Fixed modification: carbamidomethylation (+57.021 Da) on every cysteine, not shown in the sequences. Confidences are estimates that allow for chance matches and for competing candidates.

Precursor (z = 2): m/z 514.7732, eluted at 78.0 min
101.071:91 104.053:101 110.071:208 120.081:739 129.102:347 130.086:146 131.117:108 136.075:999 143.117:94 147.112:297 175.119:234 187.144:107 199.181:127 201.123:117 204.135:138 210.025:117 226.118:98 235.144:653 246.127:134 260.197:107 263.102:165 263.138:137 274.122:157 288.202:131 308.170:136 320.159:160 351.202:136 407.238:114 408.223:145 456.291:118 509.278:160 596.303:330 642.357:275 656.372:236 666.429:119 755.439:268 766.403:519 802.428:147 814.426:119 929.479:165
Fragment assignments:
| m/z | ion |
|---|---|
| 120.08 | immonium F |
| 129.10 | y1-H2O |
| 130.09 | y1-NH3 |
| 136.08 | immonium Y |
| 147.11 | y1 |
| 201.12 | internal IS |
| 204.14 | y2 |
| 235.14 | a2 |
| 263.14 | b2 |
| 320.16 | b3 |
| 351.20 | y3 |
| 408.22 | y4 |
| 509.28 | y5 |
| 596.30 | y6 |
| 766.40 | y8 |
| 929.48 | y9 |
Top hit: VYGISTGFGK (firm)
Modified residues: none
Elemental formula: C48H73N11O14
Calculated monoisotopic mass: 1027.5338 Da
Intensity explained: 60%
Bond coverage: 9 of 9
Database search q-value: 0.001
Specificity: one end was not made by the enzyme
Residues whose order the peaks leave open: none

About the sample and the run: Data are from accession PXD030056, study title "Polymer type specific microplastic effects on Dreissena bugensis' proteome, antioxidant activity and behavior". Taxonomy: Dreissena rostriformis bugensis. Conditions of this sample: material: digestive gland. Proteolysis: trypsin. Measured on Q Exactive HF-X.